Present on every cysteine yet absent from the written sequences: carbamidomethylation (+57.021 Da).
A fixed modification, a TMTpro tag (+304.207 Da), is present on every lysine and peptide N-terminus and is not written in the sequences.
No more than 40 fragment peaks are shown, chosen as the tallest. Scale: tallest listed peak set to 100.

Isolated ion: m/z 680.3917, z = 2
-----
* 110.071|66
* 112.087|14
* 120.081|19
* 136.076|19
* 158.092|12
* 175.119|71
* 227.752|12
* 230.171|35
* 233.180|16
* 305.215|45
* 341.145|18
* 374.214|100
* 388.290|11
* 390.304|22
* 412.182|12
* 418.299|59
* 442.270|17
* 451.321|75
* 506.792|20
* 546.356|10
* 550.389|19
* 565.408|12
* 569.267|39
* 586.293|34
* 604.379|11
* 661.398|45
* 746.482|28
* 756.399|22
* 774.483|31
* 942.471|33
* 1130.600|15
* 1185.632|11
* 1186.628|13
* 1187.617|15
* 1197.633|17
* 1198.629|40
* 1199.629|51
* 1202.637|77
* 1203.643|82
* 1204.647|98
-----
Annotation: 112.087 R-NH3 immonium | 158.092 y1-NH3 | 175.119 y1 | 305.215 intact tag | 341.145 internal-PDQ | 374.214 y3 | 390.304 a1 | 412.182 internal-PDQA | 418.299 b1 | 569.267 y5-NH3 | 586.293 y5 | 604.379 b2 | 661.398 b3 | 746.482 a4 | 756.399 y7 | 774.483 b4 | 942.471 y8
Best candidate: LWGIPDQAR
Certainty: 99%
Lower-ranked matches: none found
Modifications: only the fixed ones
Molecular formula: C56[13C]7H99N15[15N]2O16
Mass error: +4.2 ppm
Intensity explained: 44%
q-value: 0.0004
Source protein: Cap-specific mRNA (nucleoside-2'-O-)-methyltransferase 1 (CMTR1, Q8N1G2)
Location: 538-546
Stretches of unproven order: P5-D6, Q7-A8

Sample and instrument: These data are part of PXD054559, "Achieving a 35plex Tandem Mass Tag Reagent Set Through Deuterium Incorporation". The sample material stems from Homo sapiens. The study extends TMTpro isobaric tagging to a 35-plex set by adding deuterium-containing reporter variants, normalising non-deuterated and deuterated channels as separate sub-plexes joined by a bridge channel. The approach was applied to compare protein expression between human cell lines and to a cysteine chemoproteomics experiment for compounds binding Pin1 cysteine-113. Sample conditions: material: cells. Enzyme used for proteolysis: trypsin. How were the ions fragmented? By HCD.